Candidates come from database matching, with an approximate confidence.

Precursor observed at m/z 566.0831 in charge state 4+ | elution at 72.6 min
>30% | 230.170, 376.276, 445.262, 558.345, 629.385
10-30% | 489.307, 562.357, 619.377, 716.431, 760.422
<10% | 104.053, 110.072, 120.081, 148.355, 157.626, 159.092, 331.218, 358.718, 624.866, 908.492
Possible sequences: {"(tmt)-TNLAMMK(tmt)PSLPGWK(tmt)": "99%"}
Theoretical neutral mass: 2260.3044 Da
Precursor error: -0.5 ppm
Explained intensity: 92%
Protein: phosphoenolpyruvate carboxykinase (GTP) (pck2, Q6P3H6)
Organism: Danio rerio
Stretches of unproven order: M6-K7, P8-L10
Fragment ions: 376.28 (y1); 562.36 (y2); 619.38 (y3); 716.43 (y4); 358.72 (y4 2+); 331.22 (b1); 445.26 (b2); 558.35 (b3); 629.39 (b4); 760.42 (b5); 624.87 (b7 2+); 489.31 (int MK(tmt)); 104.05 (imm M); 159.09 (imm W); 230.17 (tag ion)

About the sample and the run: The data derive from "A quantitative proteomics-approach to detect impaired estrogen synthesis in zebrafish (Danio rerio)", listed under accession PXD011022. Species of origin: Danio rerio. Tissue homogenized in urea/thiourea/CHAPS/TEAB; TCEP reduction, iodoacetamide alkylation, overnight trypsin digestion; TMT-6plex labelling and pooling; nanoLC gradient 5–95% acetonitrile, data-dependent acquisition on Q Exactive. Sample conditions: material: liver; time: 21 days exposure. The peptides come from proteins digested with trypsin. Acquisition instrument: Q Exactive.